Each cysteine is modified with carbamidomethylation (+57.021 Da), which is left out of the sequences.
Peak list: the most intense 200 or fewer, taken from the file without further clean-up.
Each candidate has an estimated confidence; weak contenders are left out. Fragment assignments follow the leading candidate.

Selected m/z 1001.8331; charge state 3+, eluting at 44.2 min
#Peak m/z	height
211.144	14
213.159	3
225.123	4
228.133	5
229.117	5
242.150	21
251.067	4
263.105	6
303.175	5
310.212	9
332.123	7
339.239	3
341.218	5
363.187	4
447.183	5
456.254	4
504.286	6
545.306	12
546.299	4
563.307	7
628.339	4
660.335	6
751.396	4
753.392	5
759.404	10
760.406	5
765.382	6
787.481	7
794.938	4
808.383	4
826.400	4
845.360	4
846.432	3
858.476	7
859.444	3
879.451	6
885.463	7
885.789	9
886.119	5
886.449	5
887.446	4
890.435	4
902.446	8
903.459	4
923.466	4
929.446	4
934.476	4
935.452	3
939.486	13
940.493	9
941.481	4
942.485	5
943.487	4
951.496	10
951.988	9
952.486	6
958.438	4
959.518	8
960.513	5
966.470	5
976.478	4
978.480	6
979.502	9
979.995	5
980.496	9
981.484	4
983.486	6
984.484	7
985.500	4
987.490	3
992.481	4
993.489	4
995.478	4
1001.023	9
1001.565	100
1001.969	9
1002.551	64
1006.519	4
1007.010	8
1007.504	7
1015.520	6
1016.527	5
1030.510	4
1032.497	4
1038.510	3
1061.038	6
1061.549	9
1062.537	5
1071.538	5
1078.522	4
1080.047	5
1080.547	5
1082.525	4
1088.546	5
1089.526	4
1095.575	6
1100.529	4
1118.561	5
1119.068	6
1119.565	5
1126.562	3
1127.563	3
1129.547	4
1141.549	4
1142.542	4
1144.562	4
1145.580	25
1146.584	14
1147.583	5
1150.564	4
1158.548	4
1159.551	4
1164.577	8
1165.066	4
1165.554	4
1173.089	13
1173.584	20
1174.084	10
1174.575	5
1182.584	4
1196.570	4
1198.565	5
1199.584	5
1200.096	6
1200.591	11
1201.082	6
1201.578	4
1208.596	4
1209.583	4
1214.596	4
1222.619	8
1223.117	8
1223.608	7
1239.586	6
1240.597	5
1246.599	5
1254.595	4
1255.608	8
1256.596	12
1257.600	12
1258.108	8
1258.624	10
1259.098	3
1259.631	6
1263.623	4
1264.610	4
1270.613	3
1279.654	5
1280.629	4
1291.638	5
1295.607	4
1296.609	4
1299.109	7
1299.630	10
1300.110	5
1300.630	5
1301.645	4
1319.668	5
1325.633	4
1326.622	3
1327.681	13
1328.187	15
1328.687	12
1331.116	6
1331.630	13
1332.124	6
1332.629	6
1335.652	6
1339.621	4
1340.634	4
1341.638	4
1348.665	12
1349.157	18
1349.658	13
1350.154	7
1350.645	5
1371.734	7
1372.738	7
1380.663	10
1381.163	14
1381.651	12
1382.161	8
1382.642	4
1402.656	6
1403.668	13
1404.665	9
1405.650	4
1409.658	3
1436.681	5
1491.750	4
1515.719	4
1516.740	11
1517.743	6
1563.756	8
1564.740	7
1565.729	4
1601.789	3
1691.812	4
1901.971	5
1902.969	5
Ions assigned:
363.187 → y3 +TDK
563.307 → y5 +SI
765.382 → y6 +W(ox)
902.446 → y7 +H
1015.520 → y8 +L
1144.562 → y9 +E
1291.638 → y10 +F
1563.756 → y13 +GNT
1691.812 → y14 +K
846.432 → y14^2+
1901.971 → y16 +PL
951.496 → y16^2+
1080.047 → y18^2+ +EQ
1173.089 → y19^2+ +W
1222.619 → y20^2+ +V
1327.681 → y22^2+ +PL
885.463 → y22^3+
447.183 → b4
1199.584 → b10
1264.610 → b21^2+
545.306 → y5-H2O
1126.562 → y9-H2O
942.485 → y16-H2O^2+
1006.519 → y17-H2O^2+
1007.010 → y17-NH3^2+
1071.538 → y18-NH3^2+
1164.577 → y19-NH3^2+
332.123 → b3-H2O
1295.607 → b11-NH3
1255.608 → b21-H2O^2+
310.212 → int PLV
339.239 → int PLK
753.392 → int PLVWEQ
1007.504 → y17-NH3^2+ iso1
1016.527 → y8 iso1
1080.547 → y18^2+ iso1
1127.563 → y9-H2O iso1
1173.584 → y19^2+ iso1
1174.084 → y19^2+ iso2
1223.117 → y20^2+ iso1
1296.609 → b11-NH3 iso1
1328.187 → y22^2+ iso1
1328.687 → y22^2+ iso2
1902.969 → y16 iso1
Candidates:
  DSFPLVWEQPLKGNTFELHW(ox)SITDK (75%)
  other (25%)
Neutral mass: 3002.477 Da

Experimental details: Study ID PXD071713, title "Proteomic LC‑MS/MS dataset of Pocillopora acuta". Sample from Pocillopora acuta. Conditions of this sample: material: whole larvae (pool of 10); time: stage 4 settler. The digestion used trypsin. The spectra come from Q Exactive HF, and fragmentation was by HCD.